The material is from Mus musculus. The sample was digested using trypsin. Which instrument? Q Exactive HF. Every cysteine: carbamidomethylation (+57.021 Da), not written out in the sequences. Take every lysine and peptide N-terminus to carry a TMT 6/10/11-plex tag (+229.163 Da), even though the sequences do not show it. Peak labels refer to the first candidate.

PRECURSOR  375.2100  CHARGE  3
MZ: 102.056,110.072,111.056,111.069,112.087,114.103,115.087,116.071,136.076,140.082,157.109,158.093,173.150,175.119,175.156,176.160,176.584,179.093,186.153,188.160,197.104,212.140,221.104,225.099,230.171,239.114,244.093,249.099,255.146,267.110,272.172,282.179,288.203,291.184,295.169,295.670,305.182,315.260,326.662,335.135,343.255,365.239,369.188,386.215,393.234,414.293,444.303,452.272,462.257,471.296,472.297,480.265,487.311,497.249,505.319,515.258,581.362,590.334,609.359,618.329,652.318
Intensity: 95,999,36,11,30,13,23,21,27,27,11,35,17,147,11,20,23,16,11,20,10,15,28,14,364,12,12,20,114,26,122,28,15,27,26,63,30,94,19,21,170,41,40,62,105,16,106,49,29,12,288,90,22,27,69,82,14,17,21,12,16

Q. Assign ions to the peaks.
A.
175.119	y1 +R
272.172	y2 +P
386.215	y3 +N
515.258	y4 +E
652.318	y5 +H
326.662	y5++
343.255	b1 +L
472.297	b2 +E
609.359	b3 +H
305.182	b3++
157.109	y1-H2O
158.093	y1-NH3
255.146	y2-NH3
369.188	y3-NH3
497.249	y4-H2O
315.260	a1
444.303	a2
581.362	a3
239.114	int EH-CO
244.093	int EN
249.099	int EH-H2O
267.110	int EH
102.056	imm(E)
110.072	imm(H)
112.087	imm(R-NH3)
230.171	whole tag

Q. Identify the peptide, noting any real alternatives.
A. LEHENPR [99%]

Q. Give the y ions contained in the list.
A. y1, y2, y3, y4 and y5.

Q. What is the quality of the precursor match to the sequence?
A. The calculated value is m/z 375.2068, and the resulting error is +8.6 ppm.